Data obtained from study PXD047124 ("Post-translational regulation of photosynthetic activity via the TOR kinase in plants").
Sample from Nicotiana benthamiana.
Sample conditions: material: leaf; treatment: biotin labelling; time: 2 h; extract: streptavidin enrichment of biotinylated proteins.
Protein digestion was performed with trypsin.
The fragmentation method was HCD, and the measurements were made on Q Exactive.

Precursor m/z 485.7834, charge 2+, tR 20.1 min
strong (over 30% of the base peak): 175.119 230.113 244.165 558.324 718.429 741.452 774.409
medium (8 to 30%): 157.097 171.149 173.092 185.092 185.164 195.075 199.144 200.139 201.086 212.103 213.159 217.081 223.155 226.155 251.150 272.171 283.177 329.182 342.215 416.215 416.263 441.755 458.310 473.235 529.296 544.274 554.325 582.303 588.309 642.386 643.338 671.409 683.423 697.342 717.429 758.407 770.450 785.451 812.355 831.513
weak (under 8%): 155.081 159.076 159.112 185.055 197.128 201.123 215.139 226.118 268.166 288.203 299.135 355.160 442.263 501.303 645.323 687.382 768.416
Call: TQVLIGDPK (0.99)
Modified residues: none
Molecular formula: C43H75N11O14
Bond coverage: 5 of 8
Precursor neutral mass: 969.552 Da
Residues the ladder does not order: T1-Q2, G6-D7, P8-K9
Labelled peaks: 212.10 = b2-H2O+, 226.16 = y2-H2O+, 230.11 = b2+, 244.17 = y2+, 329.18 = b3+, 416.22 = y4+, 442.26 = b4+, 529.30 = y5+, 642.39 = y6+, 741.45 = y7+
Likely co-fragmented peptide: VVSVGDGIAR (2+, m/z 486.78): 175.12 = y1+, 199.14 = b2+, 416.26 = y4+, 588.31 = y6+, 687.38 = y7+, 774.41 = y8+